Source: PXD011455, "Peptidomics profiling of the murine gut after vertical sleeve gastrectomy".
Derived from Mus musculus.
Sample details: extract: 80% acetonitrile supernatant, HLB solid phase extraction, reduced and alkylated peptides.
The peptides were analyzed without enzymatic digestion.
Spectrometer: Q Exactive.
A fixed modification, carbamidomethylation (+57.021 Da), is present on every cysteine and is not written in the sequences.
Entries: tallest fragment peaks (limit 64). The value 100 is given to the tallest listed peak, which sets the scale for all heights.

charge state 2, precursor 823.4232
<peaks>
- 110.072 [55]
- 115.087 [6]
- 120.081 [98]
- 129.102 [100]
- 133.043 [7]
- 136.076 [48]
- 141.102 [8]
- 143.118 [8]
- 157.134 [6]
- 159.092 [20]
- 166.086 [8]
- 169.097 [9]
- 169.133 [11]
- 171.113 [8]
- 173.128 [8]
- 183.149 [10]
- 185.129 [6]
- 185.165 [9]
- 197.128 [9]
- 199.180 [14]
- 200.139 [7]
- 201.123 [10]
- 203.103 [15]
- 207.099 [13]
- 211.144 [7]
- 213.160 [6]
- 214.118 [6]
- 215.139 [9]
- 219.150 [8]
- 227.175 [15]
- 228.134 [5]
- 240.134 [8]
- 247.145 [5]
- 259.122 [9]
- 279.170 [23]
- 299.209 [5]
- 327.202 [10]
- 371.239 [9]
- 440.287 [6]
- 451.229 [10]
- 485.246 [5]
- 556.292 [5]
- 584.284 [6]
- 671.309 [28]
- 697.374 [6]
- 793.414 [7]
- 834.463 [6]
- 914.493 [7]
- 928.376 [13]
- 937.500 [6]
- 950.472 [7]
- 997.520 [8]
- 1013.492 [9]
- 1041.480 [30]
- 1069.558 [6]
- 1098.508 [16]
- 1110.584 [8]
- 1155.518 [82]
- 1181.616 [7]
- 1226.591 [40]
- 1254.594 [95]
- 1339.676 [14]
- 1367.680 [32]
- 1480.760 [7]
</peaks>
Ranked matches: {"ADDRVNPCIGGVILF": 0.99}
PTMs: only the fixed ones | Monoisotopic mass: 1644.8294 Da | Matched intensity: 47% | Bond coverage: 7 of 14 | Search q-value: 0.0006 | Measured neutral mass: 1644.832 Da | Residues whose order the peaks leave open: A1-N6, P7-I9
Peaks accounted for:
<peaks>
- 110.072 [55] "n/a"
- 115.087 [6] "n/a"
- 120.081 [98] "immonium F"
- 129.102 [100] "n/a"
- 133.043 [7] "immonium C(cam)"
- 136.076 [48] "n/a"
- 141.102 [8] "n/a"
- 143.118 [8] "n/a"
- 157.134 [6] "n/a"
- 159.092 [20] "n/a"
- 166.086 [8] "y1"
- 169.097 [9] "n/a"
- 169.133 [11] "n/a"
- 171.113 [8] "n/a"
- 173.128 [8] "n/a"
- 183.149 [10] "n/a"
- 185.129 [6] "n/a"
- 185.165 [9] "n/a"
- 197.128 [9] "n/a"
- 199.180 [14] "n/a"
- 200.139 [7] "n/a"
- 201.123 [10] "n/a"
- 203.103 [15] "n/a"
- 207.099 [13] "n/a"
- 211.144 [7] "n/a"
- 213.160 [6] "n/a"
- 214.118 [6] "internal GGV"
- 215.139 [9] "n/a"
- 219.150 [8] "n/a"
- 227.175 [15] "n/a"
- 228.134 [5] "internal IGG"
- 240.134 [8] "n/a"
- 247.145 [5] "n/a"
- 259.122 [9] "n/a"
- 279.170 [23] "y2"
- 299.209 [5] "n/a"
- 327.202 [10] "internal IGGV"
- 371.239 [9] "n/a"
- 440.287 [6] "n/a"
- 451.229 [10] "n/a"
- 485.246 [5] "internal DRVN"
- 556.292 [5] "n/a"
- 584.284 [6] "internal PCIGGV"
- 671.309 [28] "b6"
- 697.374 [6] "n/a"
- 793.414 [7] "n/a"
- 834.463 [6] "n/a"
- 914.493 [7] "n/a"
- 928.376 [13] "n/a"
- 937.500 [6] "n/a"
- 950.472 [7] "n/a"
- 997.520 [8] "n/a"
- 1013.492 [9] "n/a"
- 1041.480 [30] "b9"
- 1069.558 [6] "n/a"
- 1098.508 [16] "b10"
- 1110.584 [8] "n/a"
- 1155.518 [82] "b11"
- 1181.616 [7] "n/a"
- 1226.591 [40] "a12"
- 1254.594 [95] "b12"
- 1339.676 [14] "a13"
- 1367.680 [32] "b13"
- 1480.760 [7] "b14"
</peaks>